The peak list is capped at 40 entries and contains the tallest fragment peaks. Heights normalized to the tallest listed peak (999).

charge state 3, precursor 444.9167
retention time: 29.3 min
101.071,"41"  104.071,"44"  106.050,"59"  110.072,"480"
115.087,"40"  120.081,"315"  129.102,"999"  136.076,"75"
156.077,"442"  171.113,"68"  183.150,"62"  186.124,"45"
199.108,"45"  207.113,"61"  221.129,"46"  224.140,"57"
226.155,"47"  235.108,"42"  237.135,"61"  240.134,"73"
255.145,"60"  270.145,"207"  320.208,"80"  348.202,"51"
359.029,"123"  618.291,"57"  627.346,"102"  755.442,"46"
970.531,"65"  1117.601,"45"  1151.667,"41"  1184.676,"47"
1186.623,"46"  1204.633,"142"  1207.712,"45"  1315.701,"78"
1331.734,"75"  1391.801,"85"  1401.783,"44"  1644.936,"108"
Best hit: KSFSQKGTLTVH (highly likely)
Mods: none
Theoretical neutral mass: 1331.7197 Da
Matched intensity: 41%
Backbone bonds with an ion: 7 of 11
Organism: Homo sapiens
Measured neutral mass: 1331.728 Da
Order not fixed by the main ion series: S4-Q5, G7-T10
Annotated peaks: 101.071: Q immonium; 110.072: H immonium; 120.081: F immonium; 156.077: y1; 199.108: b2-NH3; 237.135: y2-H2O; 255.145: y2; 627.346: y6; 755.442: y7; 970.531: y9; 1117.601: y10; 1186.623: y11-H2O; 1204.633: y11

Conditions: Species listed for the study: Homo sapiens and Human immunodeficiency virus 1. Experimental condition: strain: CD4.221-C*12:02; material: B lymphoblastoid cells; treatment: HIV-1 NL4-3 PolV472A infection; genotype: virus Pol V472A mutant; time: 3 days post infection; extract: HLA class I peptides (W6/32 immunoprecipitation); fraction: even fraction pool. The workflow contained no protease digestion step. The peptides were measured on Q Exactive HF.